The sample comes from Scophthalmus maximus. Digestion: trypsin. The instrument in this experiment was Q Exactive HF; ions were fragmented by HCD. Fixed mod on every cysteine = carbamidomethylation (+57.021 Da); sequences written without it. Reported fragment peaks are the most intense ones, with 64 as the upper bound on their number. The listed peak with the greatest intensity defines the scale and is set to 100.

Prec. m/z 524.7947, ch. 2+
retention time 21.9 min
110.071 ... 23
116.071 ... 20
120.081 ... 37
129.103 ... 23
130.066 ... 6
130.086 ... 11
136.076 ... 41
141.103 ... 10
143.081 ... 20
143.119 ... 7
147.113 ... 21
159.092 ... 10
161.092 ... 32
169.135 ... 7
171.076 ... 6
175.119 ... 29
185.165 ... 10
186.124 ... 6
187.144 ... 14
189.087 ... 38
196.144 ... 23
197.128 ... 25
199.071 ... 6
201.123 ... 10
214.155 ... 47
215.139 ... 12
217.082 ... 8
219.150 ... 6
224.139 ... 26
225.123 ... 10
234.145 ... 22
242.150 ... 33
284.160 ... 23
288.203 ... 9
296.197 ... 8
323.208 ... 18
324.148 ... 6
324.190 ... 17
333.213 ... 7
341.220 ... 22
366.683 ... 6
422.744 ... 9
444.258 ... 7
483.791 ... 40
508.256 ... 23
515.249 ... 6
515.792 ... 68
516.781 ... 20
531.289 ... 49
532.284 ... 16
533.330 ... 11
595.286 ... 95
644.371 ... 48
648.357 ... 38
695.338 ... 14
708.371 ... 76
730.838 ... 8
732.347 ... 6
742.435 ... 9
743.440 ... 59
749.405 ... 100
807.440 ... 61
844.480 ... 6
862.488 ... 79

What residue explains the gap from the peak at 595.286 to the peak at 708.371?
The distance between the peaks is 113.085, which fits the residue mass of leucine or isoleucine (L/I), 113.084.

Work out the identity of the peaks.
y1 +R 175.119
y4 +SVM[+15.9949] 508.256
y5 +S 595.286
y6 +I 708.371
y7 +V 807.440
b2 +QL 242.150
b3 +V 341.220
y4-CH4SO 444.258
y5-CH4SO 531.289
y6-CH4SO 644.371
y7-CH4SO 743.440
b2-H2O 224.139
b2-NH3 225.123
b3-H2O 323.208
b3-NH3 324.190
a2 214.155
prec-H2O++ 515.792

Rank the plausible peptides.
QLVISSVM[+15.9949]R (confidence 0.99)
Likely also present: STLTDSLVSK, charge 2, m/z 525.79; its peaks: y1 147.113, b2 189.087, y2 234.145, y3 333.213, y5 533.330, y6 648.357, y7 749.405, y8 862.488